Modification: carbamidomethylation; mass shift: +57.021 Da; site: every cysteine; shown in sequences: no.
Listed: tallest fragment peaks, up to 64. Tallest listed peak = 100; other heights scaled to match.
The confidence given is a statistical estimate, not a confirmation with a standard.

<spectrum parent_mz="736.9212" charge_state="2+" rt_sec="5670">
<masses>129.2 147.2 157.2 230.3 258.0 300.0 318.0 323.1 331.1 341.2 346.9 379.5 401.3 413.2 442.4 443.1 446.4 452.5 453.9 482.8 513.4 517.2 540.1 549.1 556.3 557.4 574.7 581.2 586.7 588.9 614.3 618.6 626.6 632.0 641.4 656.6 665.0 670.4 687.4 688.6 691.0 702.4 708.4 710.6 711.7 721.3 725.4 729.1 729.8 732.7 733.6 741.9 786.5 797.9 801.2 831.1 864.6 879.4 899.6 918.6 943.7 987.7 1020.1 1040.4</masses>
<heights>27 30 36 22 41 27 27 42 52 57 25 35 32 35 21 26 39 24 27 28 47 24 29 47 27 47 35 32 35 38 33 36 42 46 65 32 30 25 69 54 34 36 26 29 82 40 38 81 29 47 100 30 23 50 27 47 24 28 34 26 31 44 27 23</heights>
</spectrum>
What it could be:
- [Carbamyl]-LTTQSLVIQDALK, 0.85
Monoisotopic mass: 1471.8246 Da
Precursor error: +2.2 ppm
Explained intensity: 20%
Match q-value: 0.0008
Annotated peaks:
mz,ion
147.2,y1
446.4,y4
687.4,y6
899.6,y8
157.2,b1
258.0,b2
341.2,b3-18
230.3,a2
129.2,a1 or y1-18
331.1,y3 or a3
556.3,b5-18 or y5-18
670.4,b6-17 or y6-17
786.5,y7 or b7

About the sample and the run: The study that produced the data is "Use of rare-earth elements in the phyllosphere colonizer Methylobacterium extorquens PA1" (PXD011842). Sample: Methylorubrum extorquens PA1. Conditions of this sample: strain: PA1; material: bacterial cells; setting: in planta (Arabidopsis thaliana phyllosphere). Digest: trypsin. Instrument: Orbitrap Fusion, HCD. Fragment masses are of low resolution, good to about 0.5 m/z.